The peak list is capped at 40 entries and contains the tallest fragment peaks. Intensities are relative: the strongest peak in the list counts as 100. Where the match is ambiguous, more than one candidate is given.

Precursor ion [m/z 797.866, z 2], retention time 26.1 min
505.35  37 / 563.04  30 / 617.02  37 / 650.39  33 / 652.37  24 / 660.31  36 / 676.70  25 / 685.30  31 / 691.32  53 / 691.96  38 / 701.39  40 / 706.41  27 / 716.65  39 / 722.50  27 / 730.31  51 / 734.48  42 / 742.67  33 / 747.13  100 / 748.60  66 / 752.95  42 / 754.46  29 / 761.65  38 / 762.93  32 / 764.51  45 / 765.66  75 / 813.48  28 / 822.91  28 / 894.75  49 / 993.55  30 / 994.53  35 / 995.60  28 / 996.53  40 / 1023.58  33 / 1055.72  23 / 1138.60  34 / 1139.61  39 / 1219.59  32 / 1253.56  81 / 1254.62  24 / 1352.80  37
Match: VNKDDEEFIES(+27.99)NK, probability 85%
Elemental formula: C67H103N17O28
Calculated monoisotopic mass: 1593.7158 Da
Share of listed intensity explained: 32%
Bonds covered: 9 of 12
Protein match: Ceruloplasmin (CP, P00450)
Taxon: Homo sapiens
Order not fixed by the main ion series: F8-I9, S11-K13
Matched peaks: 505.35 y4, 691.32 y11++, 701.39 b6, 748.60 y12++, 765.66 y6, 813.48 b7-NH3, 1023.58 y8, 1138.60 y9, 1219.59 b10, 1253.56 y10, 1254.62 y10 13C

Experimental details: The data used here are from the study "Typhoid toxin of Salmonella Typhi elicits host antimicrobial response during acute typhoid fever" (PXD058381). The sample was obtained from Homo sapiens. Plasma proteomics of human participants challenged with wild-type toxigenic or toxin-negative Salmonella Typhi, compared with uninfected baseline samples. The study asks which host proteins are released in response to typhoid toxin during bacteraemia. The proteins had been digested by trypsin. The mass spectrometer used was LTQ Orbitrap Elite, with CID as the fragmentation method. The fragment scans are low resolution (about ±0.5 m/z).